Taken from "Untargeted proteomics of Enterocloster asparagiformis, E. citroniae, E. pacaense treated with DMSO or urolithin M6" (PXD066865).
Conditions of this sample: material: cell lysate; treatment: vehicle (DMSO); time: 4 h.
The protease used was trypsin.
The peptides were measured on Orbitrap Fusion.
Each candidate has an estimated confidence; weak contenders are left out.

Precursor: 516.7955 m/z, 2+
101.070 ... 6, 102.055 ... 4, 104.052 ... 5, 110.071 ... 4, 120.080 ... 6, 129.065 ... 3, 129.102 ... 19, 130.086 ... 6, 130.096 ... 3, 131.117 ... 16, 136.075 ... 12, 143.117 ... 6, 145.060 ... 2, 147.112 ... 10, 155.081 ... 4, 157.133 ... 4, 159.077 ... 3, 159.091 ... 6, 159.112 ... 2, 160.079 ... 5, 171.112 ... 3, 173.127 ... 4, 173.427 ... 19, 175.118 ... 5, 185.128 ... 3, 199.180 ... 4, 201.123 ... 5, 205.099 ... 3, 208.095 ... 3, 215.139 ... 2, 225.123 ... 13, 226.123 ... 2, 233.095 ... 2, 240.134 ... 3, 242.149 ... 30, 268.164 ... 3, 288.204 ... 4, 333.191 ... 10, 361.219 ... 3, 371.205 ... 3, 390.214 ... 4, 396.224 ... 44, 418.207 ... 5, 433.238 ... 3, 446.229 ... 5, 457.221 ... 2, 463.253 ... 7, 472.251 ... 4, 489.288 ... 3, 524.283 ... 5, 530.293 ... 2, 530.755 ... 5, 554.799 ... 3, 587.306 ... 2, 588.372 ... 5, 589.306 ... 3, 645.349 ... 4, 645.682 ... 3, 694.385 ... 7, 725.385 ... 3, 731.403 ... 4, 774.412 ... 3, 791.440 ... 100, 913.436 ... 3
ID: LQPGLYVSR (confidence 0.95)
Modified residues: none; Elemental formula: C47H77N13O13; Error: +0.1 ppm; Cleavages seen: 6 of 8; Precursor neutral mass: 1031.576 Da
Ions assigned: 101.07 is imm Q | 136.08 is imm Y | 143.12 is internal-GL-CO | 155.08 is internal-PG | 171.11 is internal-GL | 175.12 is y1 | 225.12 is b2-NH3 | 242.15 is b2 | 268.16 is internal-PGL | 361.22 is y3 | 396.22 is b4 | 463.25 is internal-LYVS | 524.28 is y4 | 530.29 is internal-PGLYV | 694.39 is y6 | 774.41 is y7-NH3 | 791.44 is y7